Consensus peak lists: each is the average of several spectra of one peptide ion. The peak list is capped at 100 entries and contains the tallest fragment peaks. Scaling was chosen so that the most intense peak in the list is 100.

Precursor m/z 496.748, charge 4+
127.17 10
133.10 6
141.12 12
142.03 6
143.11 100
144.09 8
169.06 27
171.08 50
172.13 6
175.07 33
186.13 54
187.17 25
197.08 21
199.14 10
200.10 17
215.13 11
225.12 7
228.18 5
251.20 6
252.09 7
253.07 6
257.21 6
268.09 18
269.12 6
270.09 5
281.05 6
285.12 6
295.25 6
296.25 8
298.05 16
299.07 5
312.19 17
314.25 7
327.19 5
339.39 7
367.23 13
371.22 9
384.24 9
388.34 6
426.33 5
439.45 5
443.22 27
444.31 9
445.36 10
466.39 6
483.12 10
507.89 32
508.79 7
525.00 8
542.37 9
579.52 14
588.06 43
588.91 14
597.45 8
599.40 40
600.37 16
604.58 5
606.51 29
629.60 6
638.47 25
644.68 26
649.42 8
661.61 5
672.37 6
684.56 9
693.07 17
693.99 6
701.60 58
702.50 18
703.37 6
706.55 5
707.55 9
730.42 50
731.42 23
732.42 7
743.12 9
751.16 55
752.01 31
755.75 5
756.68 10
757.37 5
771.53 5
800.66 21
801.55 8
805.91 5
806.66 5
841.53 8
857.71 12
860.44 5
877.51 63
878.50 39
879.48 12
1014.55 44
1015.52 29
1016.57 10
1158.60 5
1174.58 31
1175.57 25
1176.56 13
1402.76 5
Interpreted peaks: {"a2": 143.11, "b2": 171.08, "y1": 175.07, "y2-NH3": 295.25, "y2": 312.19, "b4-NH3": 367.23, "b4": 384.24, "y3-NH3": 426.33, "y7(2+)": 439.45, "y3": 443.22, "y3+i": 444.31, "b5-NH3": 466.39, "y8(2+)": 507.89, "y4": 542.37, "y9(2+)": 588.06, "y5": 599.40, "y5+i": 600.37, "y16(3+)": 638.47, "y10(2+)": 644.68, "b12-H2O(2+)": 684.56, "y11(2+)": 701.60, "y6": 730.42, "y6+i": 731.42, "y12(2+)": 751.16, "b14(2+)": 771.53, "y7-NH3": 860.44, "y7": 877.51, "y7+i": 878.50, "y8": 1014.55, "y8+i": 1015.52, "y9": 1174.58, "y9+i": 1175.57, "y11": 1402.76}
Candidate: AVVNVVN[Deamidated]IC[Carbamidomethyl]HFMGVMHR [high, 98%]
PTMs: deamidation on N7 and carbamidomethylation on C9
Elemental formula: C86H138N26O22S3
Monoisotopic mass: 1982.9641 Da
Intensity explained: 56%

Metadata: Sample source (organism): Zea mays. The technique used to fragment the peptides was HCD. The fragment scans are low resolution (about ±0.5 m/z).